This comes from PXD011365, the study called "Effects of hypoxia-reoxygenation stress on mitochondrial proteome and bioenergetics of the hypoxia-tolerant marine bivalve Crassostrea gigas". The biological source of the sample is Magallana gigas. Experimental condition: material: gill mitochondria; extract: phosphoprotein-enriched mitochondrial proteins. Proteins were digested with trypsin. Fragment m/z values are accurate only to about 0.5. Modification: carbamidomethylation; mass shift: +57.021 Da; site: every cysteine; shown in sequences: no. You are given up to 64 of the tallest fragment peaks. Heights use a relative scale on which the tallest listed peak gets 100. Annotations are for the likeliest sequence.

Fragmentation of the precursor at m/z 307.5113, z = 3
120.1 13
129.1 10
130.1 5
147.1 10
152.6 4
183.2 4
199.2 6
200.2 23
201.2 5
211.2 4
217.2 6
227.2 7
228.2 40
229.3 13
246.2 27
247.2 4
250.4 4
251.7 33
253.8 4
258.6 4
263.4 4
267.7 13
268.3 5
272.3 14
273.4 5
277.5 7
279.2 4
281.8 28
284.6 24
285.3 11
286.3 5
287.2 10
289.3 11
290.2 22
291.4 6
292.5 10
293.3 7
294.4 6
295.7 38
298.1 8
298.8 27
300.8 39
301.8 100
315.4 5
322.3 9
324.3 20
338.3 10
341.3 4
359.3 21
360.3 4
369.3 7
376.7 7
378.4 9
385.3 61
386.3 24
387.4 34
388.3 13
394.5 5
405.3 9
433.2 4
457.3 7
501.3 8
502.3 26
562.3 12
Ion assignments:
- imm F, 120.1
- y1-H2O, 129.1
- y1, 147.1
- y2-H2O, 228.2
- y2, 246.2
- b4^2+, 281.8
- b2-NH3, 287.2
- precursor-H2O^3+, 301.8
- b5^2+, 338.3
- y3, 359.3
- y3 13C, 360.3
- y6^2+, 387.4
- a3, 405.3
- b3, 433.2
- b4, 562.3
Candidate: FREELVK - confident
Formula: C42H69N11O12; Theoretical neutral mass: 919.5127 Da; Intensity explained: 36%; Bond coverage: 5 of 6; Neutral mass: 919.512 Da; Residues the ladder does not order: R2-E3